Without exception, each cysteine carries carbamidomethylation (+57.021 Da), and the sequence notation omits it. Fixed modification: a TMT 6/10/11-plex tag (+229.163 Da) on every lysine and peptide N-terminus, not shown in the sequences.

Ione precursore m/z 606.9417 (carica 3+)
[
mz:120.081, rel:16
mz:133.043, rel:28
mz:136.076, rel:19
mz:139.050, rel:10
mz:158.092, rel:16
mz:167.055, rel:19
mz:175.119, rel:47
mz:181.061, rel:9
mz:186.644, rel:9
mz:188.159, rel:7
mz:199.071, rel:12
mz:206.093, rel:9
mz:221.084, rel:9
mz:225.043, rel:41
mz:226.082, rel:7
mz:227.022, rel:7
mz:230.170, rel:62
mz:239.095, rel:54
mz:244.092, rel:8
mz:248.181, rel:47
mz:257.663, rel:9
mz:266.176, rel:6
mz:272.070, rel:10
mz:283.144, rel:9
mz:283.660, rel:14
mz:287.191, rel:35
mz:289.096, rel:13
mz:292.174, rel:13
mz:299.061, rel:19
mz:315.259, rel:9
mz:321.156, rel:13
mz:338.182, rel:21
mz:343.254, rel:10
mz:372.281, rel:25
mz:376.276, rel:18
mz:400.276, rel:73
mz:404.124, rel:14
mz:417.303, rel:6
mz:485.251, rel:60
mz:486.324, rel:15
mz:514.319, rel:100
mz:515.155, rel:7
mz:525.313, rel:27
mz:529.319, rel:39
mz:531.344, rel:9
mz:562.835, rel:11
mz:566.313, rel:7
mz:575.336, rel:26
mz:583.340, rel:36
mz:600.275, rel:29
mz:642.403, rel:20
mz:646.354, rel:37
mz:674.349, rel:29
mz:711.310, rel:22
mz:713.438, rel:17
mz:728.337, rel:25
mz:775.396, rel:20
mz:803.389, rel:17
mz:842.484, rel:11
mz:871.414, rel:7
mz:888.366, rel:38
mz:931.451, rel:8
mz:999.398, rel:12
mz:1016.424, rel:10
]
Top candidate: GLNCEQCQDFYR
Assignment confidence: 0.99
Protein: Laminin subunit beta-2 (LAMB2, P55268)
Stretches of unproven order: none
Peaks accounted for:
120.081: imm(F)
133.043: imm(C(cam))
136.076: imm(Y)
158.092: y1-NH3
175.119: y1
230.170: intact tag
244.092: QD internal
287.191: b1
289.096: QC internal
321.156: y2-NH3
338.182: y2
372.281: a2
400.276: b2
404.124: NCE internal
485.251: y3
486.324: a3
514.319: b3
600.275: y4
646.354: a4
674.349: b4
711.310: y5-NH3
728.337: y5
775.396: a5
803.389: b5
888.366: y6
931.451: b6
999.398: y7-NH3
1016.424: y7

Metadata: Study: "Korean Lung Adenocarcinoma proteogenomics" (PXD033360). The sample was prepared from Homo sapiens. The sample: material: lung tissue; clinical group: never-smoker lung adenocarcinoma without EGFR or ALK alteration; extract: tryptic peptides, high-pH reversed-phase fraction, global proteome; fraction: 2. Digestion: trypsin. Instrument used: Q Exactive. Fragmentation used: HCD.